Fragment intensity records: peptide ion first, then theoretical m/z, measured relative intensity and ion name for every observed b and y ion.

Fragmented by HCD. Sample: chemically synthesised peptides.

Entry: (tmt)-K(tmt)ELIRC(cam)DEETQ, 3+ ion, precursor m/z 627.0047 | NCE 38
mz 147.08 abund 100 y1
mz 248.12 abund 45 y2
mz 294.22 abund 9 b1²⁺
mz 358.74 abund 37 b2²⁺
mz 415.28 abund 23 b3²⁺
mz 471.82 abund 20 b4²⁺
mz 549.87 abund 9 b5²⁺
mz 587.43 abund 5 b1
mz 629.89 abund 3 b6²⁺
mz 687.40 abund 61 b7²⁺
mz 716.47 abund 3 b2
mz 751.92 abund 36 b8²⁺
mz 816.45 abund 77 b9²⁺
mz 829.55 abund 3 b3
mz 866.97 abund 22 b10²⁺
mz 937.37 abund 3 y7
mz 942.64 abund 2 b4
mz 1050.45 abund 3 y8
mz 1163.54 abund 6 y9
mz 1292.58 abund 3 y10

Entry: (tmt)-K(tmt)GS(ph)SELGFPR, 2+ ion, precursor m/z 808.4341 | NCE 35
mz 175.12 abund 51 y1
mz 272.17 abund 84 y2
mz 419.24 abund 19 y3
mz 476.26 abund 41 y4
mz 587.43 abund 53 b1
mz 589.35 abund 100 y5
mz 599.32 abund 12 b7²⁺
mz 644.45 abund 19 b2
mz 718.39 abund 14 y6
mz 805.42 abund 41 y7

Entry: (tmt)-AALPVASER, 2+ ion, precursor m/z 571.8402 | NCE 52
mz 175.12 abund 66 y1
mz 301.21 abund 70 b1
mz 304.16 abund 7 y2
mz 372.24 abund 100 b2
mz 391.19 abund 5 y3
mz 462.23 abund 6 y4
mz 485.33 abund 93 b3
mz 561.30 abund 2 y5
mz 582.38 abund 4 b4
mz 658.35 abund 8 y6
mz 681.45 abund 5 b5
mz 771.44 abund 1 y7
mz 842.47 abund 2 y8

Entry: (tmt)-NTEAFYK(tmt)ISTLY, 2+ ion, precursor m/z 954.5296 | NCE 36
mz 295.17 abund 3 y2
mz 344.21 abund 51 b1
mz 445.26 abund 24 b2
mz 574.30 abund 72 b3
mz 645.34 abund 65 b4
mz 656.87 abund 100 b7²⁺
mz 713.41 abund 48 b8²⁺
mz 756.93 abund 54 b9²⁺
mz 792.41 abund 70 b5
mz 807.45 abund 41 b10²⁺
mz 863.99 abund 18 b11²⁺
mz 953.59 abund 22 y6
mz 1116.65 abund 14 y7
mz 1263.72 abund 11 y8
mz 1312.73 abund 6 b7
mz 1334.76 abund 10 y9
mz 1463.80 abund 7 y10
mz 1564.85 abund 4 y11

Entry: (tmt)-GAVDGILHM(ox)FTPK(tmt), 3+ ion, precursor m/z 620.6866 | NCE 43
mz 120.08 abund 2 imm F
mz 237.17 abund 1 y2²⁺
mz 287.19 abund 4 b1
mz 358.23 abund 12 b2
mz 376.28 abund 25 y1
mz 457.30 abund 10 b3
mz 473.33 abund 100 y2
mz 496.79 abund 10 b8²⁺
mz 503.27 abund 1 y6²⁺
mz 570.31 abund 2 b9²⁺
mz 572.32 abund 33 b4
mz 574.38 abund 14 y3
mz 629.35 abund 62 b5
mz 721.44 abund 14 y4
mz 742.43 abund 54 b6
mz 855.51 abund 33 b7
mz 868.48 abund 1 y5